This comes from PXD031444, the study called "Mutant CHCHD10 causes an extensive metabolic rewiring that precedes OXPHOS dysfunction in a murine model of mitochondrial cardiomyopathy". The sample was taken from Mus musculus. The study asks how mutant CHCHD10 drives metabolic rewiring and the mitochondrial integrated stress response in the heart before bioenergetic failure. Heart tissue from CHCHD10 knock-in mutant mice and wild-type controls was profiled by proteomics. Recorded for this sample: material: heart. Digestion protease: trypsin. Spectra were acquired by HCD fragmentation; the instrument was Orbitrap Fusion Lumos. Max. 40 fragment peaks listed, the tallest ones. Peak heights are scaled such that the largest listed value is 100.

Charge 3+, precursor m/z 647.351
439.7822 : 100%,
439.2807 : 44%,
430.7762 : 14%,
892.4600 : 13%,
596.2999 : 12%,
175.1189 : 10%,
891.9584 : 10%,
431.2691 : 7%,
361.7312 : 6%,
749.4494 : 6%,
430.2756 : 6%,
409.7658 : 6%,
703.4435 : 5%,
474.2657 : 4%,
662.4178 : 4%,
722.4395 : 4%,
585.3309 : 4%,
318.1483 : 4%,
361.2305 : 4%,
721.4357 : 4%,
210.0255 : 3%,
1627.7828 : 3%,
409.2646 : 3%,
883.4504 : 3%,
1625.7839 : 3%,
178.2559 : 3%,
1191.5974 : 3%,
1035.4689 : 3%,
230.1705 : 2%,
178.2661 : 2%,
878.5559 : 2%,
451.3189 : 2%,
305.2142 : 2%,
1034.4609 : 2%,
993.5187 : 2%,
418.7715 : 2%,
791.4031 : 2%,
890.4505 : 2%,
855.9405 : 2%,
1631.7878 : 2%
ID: K[TMTpro]RNEDEDSPNK[TMTpro] - 0.70; alternatively [TMTpro]-KRNEDEDSPNK[TMTpro] - 0.15
These differ only in where the modification sits.
Protein: Large ribosomal subunit protein eL31 (Rpl31, P62900)
Protein positions: 91-101
Organism: Mus musculus
Measured neutral mass: 1939.031 Da
Marked peaks for the first candidate:
451.3189 y1
662.4178 y3
749.4494 y4
993.5187 y6
474.2657 b5²⁺
1191.5974 b7
596.2999 b7²⁺
305.2142 cleaved tag